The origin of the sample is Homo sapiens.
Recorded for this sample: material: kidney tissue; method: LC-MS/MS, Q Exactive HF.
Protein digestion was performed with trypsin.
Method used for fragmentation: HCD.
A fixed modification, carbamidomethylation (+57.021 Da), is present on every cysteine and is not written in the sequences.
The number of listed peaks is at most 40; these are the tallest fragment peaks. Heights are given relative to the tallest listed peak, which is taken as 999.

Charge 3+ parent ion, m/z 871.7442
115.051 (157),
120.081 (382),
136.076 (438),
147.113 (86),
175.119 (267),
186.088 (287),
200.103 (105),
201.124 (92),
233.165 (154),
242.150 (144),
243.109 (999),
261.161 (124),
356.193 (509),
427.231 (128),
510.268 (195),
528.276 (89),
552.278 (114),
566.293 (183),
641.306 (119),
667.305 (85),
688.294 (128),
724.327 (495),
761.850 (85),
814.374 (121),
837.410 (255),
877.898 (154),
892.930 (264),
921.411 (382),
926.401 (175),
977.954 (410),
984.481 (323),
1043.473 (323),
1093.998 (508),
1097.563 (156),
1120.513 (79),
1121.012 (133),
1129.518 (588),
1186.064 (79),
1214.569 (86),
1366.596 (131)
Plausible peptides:
1. (carb)-AAGLATMISTMRPDIDNMDEYVR: near certain
Theoretical neutral mass: 2612.2033 Da; Bonds covered: 14 of 22; Protein match: Splicing factor 3B subunit 1 (SF3B1, O75533); Protein positions: 603-625; Protein's organism: Homo sapiens; Neutral mass: 2612.211 Da; Residues whose order the peaks leave open: T10-M11, P13-D16, N17-D19, E20-V22
Fragment ions: 175.119 -> y1, 566.293 -> y4, 926.401 -> y7, 1366.596 -> y11, 761.850 -> y12 2+, 877.898 -> y14 2+, 921.411 -> y15 2+, 977.954 -> y16 2+, 1043.473 -> y17 2+, 1093.998 -> y18 2+, 1129.518 -> y19 2+, 1186.064 -> y20 2+, 1214.569 -> y21 2+, 115.051 -> b1, 186.088 -> b2, 243.109 -> b3, 356.193 -> b4, 427.231 -> b5, 528.276 -> b6, 1120.513 -> y19-H2O 2+, 1121.012 -> y19-NH3 2+, 510.268 -> b6-H2O, 641.306 -> b7-H2O, 201.124 -> internal-IS, 242.150 -> internal-AGL, 136.076 -> imm(Y)